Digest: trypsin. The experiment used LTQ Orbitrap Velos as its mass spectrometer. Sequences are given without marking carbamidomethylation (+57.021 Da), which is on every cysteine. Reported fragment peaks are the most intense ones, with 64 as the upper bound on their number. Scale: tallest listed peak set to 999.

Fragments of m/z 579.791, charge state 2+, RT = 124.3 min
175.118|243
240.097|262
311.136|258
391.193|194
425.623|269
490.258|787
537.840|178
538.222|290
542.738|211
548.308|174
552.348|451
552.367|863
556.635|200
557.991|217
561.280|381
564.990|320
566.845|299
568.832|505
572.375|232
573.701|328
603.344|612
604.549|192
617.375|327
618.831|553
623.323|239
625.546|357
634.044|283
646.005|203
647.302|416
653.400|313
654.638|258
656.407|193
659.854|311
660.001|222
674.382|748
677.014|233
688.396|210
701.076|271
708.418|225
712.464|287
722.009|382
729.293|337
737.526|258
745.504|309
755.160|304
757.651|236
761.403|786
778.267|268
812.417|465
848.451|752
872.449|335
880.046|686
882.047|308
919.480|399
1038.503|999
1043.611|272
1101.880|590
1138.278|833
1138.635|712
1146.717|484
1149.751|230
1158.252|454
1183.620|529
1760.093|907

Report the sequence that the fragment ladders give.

The neutral mass of the precursor (m/z 579.791, 2+) is 1157.567 Da.

In the y series, reading runs from the C-terminus and begins at water plus a proton (19.018):
y1 175.118: +156.100 = R
y3 391.193: +216.075 = possibly D + T, or E + S (order not shown)
y4 490.258: +99.065 = V
y5 603.344: +113.086 = L/I
y6 674.382: +71.038 = A
y7 761.403: +87.021 = S
y8 848.451: +87.048 = S
y9 919.480: +71.029 = A
Subtracting the last y ion from MH+: 239.09 = an open gap

With a proton (1.007) as the starting point, the b ladder from the N-terminus reads:
b? 240.097: +239.090 = an open gap
b? 311.136: +71.039 = A

That gives <gap 239.090>ASSALV<gap 216.075>R; these steps do not settle the rest. Read L as L or I.

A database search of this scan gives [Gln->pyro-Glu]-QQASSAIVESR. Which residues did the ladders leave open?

239.090 = [Gln->pyro-Glu]-QQ (calculated 239.091)
216.075 = ES (calculated 216.075)
Total: 1157.568 Da calculated, 1157.567 Da from the precursor.

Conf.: 99%
Peak annotations:
| m/z | ion |
|---|---|
| 175.12 | y1 |
| 391.19 | y3 |
| 490.26 | y4 |
| 603.34 | y5 |
| 674.38 | y6 |
| 761.40 | y7 |
| 848.45 | y8 |
| 919.48 | y9 |
| 240.10 | b2 |
| 311.14 | b3 |
| 538.22 | b6-H2O |